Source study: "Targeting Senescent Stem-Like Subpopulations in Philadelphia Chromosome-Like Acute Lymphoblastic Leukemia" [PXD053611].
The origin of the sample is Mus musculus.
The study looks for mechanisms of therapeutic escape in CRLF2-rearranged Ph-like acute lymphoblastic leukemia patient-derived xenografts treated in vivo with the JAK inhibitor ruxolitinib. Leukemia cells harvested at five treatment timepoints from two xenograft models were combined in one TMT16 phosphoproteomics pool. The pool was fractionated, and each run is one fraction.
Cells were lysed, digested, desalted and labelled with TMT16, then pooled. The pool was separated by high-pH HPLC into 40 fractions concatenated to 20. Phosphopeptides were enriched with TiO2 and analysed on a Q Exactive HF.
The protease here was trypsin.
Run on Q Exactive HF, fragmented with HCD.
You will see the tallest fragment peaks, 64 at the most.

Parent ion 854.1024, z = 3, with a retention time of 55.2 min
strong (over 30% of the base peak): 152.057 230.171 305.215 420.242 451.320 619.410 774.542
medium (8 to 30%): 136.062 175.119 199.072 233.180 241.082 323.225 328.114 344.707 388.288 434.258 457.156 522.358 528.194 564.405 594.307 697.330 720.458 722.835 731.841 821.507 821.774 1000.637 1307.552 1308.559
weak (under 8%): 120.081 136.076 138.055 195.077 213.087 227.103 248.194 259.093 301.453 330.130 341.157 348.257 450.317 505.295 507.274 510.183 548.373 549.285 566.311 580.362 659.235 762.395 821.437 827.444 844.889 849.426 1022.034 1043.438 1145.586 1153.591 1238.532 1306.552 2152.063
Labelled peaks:
  305.215 cleaved tag
  420.242 b1
  451.320 y1
  507.274 b2
  564.405 y2
  566.311 a3
  594.307 b3
  697.330 b11++
  731.841 b12-H3PO4++
  762.395 b5
  774.542 y4
  821.437 p-H3PO4+++
  821.774 p-H3PO4+++ isotope
  844.889 b14-H3PO4++
  849.426 b6
  1000.637 y6
  1022.034 y17-H3PO4++
Assignment: [+304.2071]-DSSPASGTDRDS[+79.9663]PEPLLK[+304.2071]
Estimated probability: 98%
Molecular formula: C93[13C]14H177N24[15N]4O41P
Share of listed intensity explained: 40%
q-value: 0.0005
Taxon: Mus musculus
Neutral mass: 2559.285 Da